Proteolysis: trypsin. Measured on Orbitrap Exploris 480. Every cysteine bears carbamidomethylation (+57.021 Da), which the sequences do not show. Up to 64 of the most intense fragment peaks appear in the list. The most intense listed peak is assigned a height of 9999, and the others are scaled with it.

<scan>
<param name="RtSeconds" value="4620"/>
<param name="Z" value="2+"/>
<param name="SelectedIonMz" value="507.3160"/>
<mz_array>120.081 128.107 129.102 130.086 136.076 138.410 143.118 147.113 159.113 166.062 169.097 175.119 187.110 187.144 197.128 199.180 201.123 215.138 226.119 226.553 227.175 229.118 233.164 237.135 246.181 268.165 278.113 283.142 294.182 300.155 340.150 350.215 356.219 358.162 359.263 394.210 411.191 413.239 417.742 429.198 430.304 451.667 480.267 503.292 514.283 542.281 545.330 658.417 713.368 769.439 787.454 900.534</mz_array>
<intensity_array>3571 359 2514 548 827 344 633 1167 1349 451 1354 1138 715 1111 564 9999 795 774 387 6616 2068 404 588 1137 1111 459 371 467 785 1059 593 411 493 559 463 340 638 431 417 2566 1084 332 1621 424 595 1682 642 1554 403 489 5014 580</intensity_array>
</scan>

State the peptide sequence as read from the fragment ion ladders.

The precursor sits at m/z 507.3160 with charge 2+, so the neutral mass is 1012.617 Da.

y ions in order from the C-terminus, measured from water plus a proton (19.018):
y1 147.113: +128.095 = K
y2 246.181: +99.068 = V
y3 359.263: +113.082 = L/I
y4 430.304: +71.041 = A
y5 545.330: +115.026 = D
y6 658.417: +113.087 = L/I
y7 787.454: +129.037 = E
y8 900.534: +113.080 = L/I
Interval from the last y ion to the full peptide (MH+): 113.09 = L/I

The b series goes from the N-terminus, and its starting value is a proton (1.007):
b2 227.175: +226.168 = a mass that would fit L/I + L/I
b3 356.219: +129.044 = E

The peptide LIEIDALVK is the match, with a theoretical mass of 1012.617 Da. The mass differences alone cannot distinguish L from I.

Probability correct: 0.99
Labelled peaks: y1-H2O 129.102 | y1-NH3 130.086 | y1 147.113 | a2 199.180 | b2 227.175 | y2 246.181 | internal-IDA 300.155 | internal-EID-H2O 340.150 | b3 356.219 | internal-EID 358.162 | y3 359.263 | internal-IDAL 413.239 | internal-EIDA 429.198 | y4 430.304 | y5 545.330 | y6 658.417 | y7-H2O 769.439 | y7 787.454 | y8 900.534